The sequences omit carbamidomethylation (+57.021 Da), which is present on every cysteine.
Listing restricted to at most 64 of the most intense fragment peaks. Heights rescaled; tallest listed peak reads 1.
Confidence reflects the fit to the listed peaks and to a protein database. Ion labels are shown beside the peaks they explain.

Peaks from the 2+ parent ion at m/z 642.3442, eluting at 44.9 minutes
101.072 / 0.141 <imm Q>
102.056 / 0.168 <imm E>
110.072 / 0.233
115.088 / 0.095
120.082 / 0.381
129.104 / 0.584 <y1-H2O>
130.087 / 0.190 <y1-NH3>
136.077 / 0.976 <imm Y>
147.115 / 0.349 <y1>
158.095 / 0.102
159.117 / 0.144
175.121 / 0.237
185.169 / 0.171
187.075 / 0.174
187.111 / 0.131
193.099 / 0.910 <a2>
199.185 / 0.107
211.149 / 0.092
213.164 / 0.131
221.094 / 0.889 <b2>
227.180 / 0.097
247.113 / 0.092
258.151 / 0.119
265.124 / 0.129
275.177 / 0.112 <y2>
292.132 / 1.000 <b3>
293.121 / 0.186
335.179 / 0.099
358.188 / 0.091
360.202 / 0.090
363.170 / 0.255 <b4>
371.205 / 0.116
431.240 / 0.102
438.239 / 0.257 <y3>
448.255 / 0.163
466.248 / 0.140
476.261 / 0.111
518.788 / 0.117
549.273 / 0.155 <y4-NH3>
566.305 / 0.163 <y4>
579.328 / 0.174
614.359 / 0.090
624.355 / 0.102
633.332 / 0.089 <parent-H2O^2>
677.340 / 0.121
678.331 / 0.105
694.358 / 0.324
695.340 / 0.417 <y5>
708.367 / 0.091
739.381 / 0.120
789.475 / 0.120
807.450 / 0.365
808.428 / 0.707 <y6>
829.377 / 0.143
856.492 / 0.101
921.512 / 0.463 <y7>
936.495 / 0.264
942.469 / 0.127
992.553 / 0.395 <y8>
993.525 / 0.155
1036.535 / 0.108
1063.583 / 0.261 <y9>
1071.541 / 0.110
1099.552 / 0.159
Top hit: GYAALLEQYQK 0.99
Calculated monoisotopic mass: 1282.6558 Da | Error: +14.1 ppm | Bonds covered: 9 of 10 | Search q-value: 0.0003 | Source protein: Alpha-soluble NSF attachment protein (NAPA, P54920) | Species: Homo sapiens | Observed mass: 1282.674 Da | Cleavage: one end was not made by the enzyme | Residues whose order the peaks leave open: G1-Y2

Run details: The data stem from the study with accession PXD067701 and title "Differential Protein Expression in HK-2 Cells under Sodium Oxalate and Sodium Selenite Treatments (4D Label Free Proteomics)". Species of origin: Homo sapiens. Experimental condition: strain: HK-2; material: cells. Proteins were cut into peptides with trypsin. Recorded with HCD fragmentation (instrument: Q Exactive).